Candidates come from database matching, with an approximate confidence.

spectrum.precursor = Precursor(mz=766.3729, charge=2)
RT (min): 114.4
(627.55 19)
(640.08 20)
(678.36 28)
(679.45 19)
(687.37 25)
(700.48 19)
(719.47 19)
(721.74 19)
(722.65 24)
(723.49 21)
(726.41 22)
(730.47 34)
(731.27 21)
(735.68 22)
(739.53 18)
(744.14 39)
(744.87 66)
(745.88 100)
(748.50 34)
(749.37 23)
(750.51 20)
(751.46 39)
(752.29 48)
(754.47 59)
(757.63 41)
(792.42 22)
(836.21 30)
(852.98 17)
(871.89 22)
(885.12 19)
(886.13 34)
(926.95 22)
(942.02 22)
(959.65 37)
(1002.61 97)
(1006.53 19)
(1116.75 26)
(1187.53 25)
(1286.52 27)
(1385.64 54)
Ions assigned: 678.36 = y6+; 792.42 = y7+ +N; 1002.61 = y9+ +PL; 1116.75 = y10+ +N; 687.37 = y12++ +QE; 1187.53 = b10+; 1286.52 = b11+ +V; 1385.64 = b12+ +V; 757.63 = precursor-H2O++
Sequence: [Carbamyl]-DQENPLNDAFVVK
P(correct): 0.80
Close rivals: nothing close
Measured neutral mass: 1530.731 Da

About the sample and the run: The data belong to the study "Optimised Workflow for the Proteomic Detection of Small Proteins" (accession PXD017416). This sample is of Bacillus subtilis subsp. subtilis str. 168 origin. Sample conditions: strain: 168 trp+; material: cells; extract: Lys-C digest; method: LTQ Orbitrap Elite, CID. The technique used to fragment the peptides was CID. Fragment tolerance: 0.5 m/z.